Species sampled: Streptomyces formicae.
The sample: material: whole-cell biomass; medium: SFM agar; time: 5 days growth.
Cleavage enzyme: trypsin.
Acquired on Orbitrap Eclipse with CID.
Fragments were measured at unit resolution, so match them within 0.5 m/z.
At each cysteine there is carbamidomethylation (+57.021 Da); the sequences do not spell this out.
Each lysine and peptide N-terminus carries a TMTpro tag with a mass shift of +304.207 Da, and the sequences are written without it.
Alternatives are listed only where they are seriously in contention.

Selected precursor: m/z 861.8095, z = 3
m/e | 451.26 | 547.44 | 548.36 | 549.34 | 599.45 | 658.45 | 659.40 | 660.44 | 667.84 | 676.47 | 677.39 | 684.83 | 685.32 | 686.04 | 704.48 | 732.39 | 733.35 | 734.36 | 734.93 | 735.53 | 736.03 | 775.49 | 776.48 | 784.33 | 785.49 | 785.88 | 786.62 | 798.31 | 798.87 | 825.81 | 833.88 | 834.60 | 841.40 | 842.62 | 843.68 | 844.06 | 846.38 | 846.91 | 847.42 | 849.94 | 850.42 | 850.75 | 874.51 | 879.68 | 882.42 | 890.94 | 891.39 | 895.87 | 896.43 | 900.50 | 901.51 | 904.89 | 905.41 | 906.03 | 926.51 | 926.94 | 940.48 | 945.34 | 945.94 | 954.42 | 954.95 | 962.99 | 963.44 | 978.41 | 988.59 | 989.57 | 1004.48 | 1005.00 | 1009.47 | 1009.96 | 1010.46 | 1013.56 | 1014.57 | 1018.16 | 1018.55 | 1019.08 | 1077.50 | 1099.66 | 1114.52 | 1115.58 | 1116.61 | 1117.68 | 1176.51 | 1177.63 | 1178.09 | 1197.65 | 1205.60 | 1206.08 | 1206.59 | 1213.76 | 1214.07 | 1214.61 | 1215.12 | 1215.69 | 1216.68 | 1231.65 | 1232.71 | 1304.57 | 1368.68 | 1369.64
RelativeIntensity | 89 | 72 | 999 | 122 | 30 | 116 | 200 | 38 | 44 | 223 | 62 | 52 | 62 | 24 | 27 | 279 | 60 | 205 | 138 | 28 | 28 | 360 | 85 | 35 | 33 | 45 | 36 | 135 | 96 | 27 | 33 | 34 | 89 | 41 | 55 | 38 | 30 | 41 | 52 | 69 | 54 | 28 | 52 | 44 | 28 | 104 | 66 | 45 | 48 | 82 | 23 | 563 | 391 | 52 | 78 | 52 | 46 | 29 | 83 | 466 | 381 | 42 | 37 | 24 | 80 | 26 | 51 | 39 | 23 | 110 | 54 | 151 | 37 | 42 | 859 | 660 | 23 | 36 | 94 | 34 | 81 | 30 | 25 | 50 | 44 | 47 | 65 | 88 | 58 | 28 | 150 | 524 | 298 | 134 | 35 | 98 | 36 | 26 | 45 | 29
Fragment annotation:
y1	451.26
y2	548.36
y3	676.47
y4	775.49
y5	874.51
y6	988.59
y7	1116.61
y8	1231.65
y9	1368.68
y9++	684.83
y11++	785.88
y14++	926.51
y16++	1019.08
b5	732.39
b7	900.50
b8	1013.56
b9	1114.52
b12++	734.36
b13++	798.31
b15++	904.89
b16++	954.42
b17++	1018.55
y3-H2O	658.45
y3-NH3	659.40
y7-NH3	1099.66
b16-NH3++ or b16-H2O++	945.94
y2 M+1	549.34
y3-NH3 M+1	660.44
y3 M+1	677.39
b5 M+1	733.35
y4 M+1	776.48
b7 M+1	901.51
y6 M+1	989.57
b8 M+1	1014.57
b9 M+1	1115.58
y7 M+1	1117.68
y8 M+1	1232.71
y9 M+1	1369.64
Best hit: GANGQPALTTHDQNVVQPK - 0.99
PTMs: only the fixed ones
Molecular formula: C99[13C]14H185N29[15N]4O35
Cleavages seen: 14 of 18
Measured neutral mass: 2582.407 Da